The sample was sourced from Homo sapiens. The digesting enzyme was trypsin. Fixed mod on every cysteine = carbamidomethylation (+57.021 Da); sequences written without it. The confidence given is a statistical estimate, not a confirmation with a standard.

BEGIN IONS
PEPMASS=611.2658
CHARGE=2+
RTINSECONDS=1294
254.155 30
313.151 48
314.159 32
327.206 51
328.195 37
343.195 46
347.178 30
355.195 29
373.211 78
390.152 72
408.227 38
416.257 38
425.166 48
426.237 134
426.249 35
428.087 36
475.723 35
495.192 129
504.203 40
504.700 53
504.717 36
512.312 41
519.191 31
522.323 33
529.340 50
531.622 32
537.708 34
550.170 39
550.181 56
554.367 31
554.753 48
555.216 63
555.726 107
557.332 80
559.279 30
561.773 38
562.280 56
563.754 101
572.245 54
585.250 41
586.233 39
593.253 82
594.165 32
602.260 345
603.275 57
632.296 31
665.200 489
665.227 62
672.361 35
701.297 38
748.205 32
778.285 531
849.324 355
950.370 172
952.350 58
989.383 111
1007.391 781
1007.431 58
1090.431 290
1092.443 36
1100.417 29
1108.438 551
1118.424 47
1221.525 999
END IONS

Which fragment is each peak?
[(355.195, "b4-H2O"), (373.211, "b4"), (425.166, "y6²⁺"), (426.237, "b5-H2O"), (495.192, "y8-H2O²⁺"), (504.203, "y8²⁺"), (529.340, "a6"), (550.170, "y3"), (557.332, "b6"), (562.280, "precursor-H3PO4²⁺"), (602.260, "precursor-H2O²⁺"), (665.200, "y4"), (672.361, "b7"), (778.285, "y5"), (849.324, "y6"), (950.370, "y7"), (989.383, "y8-H2O"), (1007.391, "y8"), (1090.431, "y9-H2O"), (1108.438, "y9"), (1221.525, "precursor")]

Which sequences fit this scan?
  LTGTAIDCY(ph)K - 99%

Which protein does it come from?
Pre-mRNA-splicing factor 38A (PRPF38A, Q8NAV1), residues 109 to 118.

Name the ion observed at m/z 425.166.
The ion y6²⁺ gives the peak at m/z 425.166; it corresponds to the last 6 residues (AIDCYK), charge 2+.